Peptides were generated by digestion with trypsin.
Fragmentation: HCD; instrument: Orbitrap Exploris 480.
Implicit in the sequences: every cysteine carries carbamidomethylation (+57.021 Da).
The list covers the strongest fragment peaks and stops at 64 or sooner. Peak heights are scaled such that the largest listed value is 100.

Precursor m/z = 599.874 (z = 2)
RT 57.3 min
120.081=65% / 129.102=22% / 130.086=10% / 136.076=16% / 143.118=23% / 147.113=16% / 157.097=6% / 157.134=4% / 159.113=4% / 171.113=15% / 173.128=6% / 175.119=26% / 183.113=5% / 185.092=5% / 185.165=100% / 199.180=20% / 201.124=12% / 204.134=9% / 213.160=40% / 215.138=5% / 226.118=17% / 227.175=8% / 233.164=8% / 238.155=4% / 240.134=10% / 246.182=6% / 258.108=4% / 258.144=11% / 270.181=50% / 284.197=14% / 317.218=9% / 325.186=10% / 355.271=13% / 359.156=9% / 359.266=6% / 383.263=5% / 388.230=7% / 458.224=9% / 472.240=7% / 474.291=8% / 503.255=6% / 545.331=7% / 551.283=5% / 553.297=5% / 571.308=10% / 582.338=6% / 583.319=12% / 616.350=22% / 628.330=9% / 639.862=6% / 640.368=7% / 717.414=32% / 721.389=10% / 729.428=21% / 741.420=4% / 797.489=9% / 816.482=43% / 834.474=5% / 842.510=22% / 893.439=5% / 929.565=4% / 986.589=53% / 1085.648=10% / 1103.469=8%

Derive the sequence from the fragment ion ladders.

In neutral form, the 2+ precursor at m/z 599.874 has a mass of 1197.733 Da.

For the y series, read from the C-terminus and start from water plus a proton (19.018):
y1 147.113: +128.095 = K
y2 246.182: +99.069 = V
y3 359.266: +113.084 = L/I
y4 474.291: +115.025 = D
y5 545.331: +71.040 = A
y7 717.414: +172.083 = a gap that could be A + T
y8 816.482: +99.068 = V
y9 929.565: +113.083 = L/I
y10 986.589: +57.024 = G
y11 1085.648: +99.059 = V
From the final y ion to the whole peptide (MH+): 113.09 = L/I

From a start of one proton (1.007), the b ions read from the N-terminal end:
b2 213.160: +212.153 = a gap that could be L/I + V
b3 270.181: +57.021 = G
b4 383.263: +113.082 = L/I

Putting the steps together: LVGLV[gap 172.083]ADLVK. This is not a full sequence. L = Leu or Ile.

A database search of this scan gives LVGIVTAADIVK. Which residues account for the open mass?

- TA: calculated 172.085, observed 172.083
Whole peptide: calculated 1197.733 Da, measured 1197.733.

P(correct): 99%
Annotation:
147.113 → y1
246.182 → y2
359.266 → y3
474.291 → y4
545.331 → y5
717.414 → y7
816.482 → y8
929.565 → y9
986.589 → y10
1085.648 → y11
213.160 → b2
270.181 → b3
383.263 → b4
129.102 → y1-H2O
130.086 → y1-NH3
185.165 → a2
355.271 → a4
157.097 → VG internal
173.128 → VT-CO internal
183.113 → VT-H2O internal
201.124 → VT internal
258.108 → AAD internal
359.156 → TAAD internal
Probable second peptide in the scan: LGSVLLLDNVR (2+), giving b2 171.113, y1 175.119, b3 258.144, y3 388.230, y4 503.255, y6 729.428, y7 842.510